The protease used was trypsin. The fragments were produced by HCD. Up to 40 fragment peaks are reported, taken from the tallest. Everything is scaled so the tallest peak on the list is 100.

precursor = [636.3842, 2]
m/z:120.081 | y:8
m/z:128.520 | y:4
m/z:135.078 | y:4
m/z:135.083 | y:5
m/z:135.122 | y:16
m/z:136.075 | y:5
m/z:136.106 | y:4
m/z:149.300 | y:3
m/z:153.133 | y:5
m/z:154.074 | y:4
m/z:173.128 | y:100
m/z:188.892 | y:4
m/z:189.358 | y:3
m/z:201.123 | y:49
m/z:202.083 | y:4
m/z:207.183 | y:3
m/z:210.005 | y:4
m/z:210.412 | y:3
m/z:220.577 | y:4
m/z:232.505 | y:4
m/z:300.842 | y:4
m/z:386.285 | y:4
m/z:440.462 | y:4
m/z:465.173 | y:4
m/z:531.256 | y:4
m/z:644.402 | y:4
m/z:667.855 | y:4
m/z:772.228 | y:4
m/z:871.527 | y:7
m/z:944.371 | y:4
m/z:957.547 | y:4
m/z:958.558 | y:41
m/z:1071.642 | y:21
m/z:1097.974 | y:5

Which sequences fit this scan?
SLLSNLDEIK(+6.02)K(+6.02)
Confidence: very strong, 99%

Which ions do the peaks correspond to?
[(135.122, "y1-H2O"), (136.106, "y1-NH3"), (153.133, "y1"), (173.128, "a2"), (201.123, "b2"), (202.083, "SN internal"), (644.402, "y5"), (871.527, "y7"), (958.558, "y8"), (1071.642, "y9")]

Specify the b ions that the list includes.
b2.

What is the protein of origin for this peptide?
Programmed cell death 6-interacting protein (Pdcd6ip, Q9WU78), residues 554 to 564.

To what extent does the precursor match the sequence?
The calculated value is m/z 636.3840, and the resulting error is +0.3 ppm.

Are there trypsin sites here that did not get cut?
Count: 0.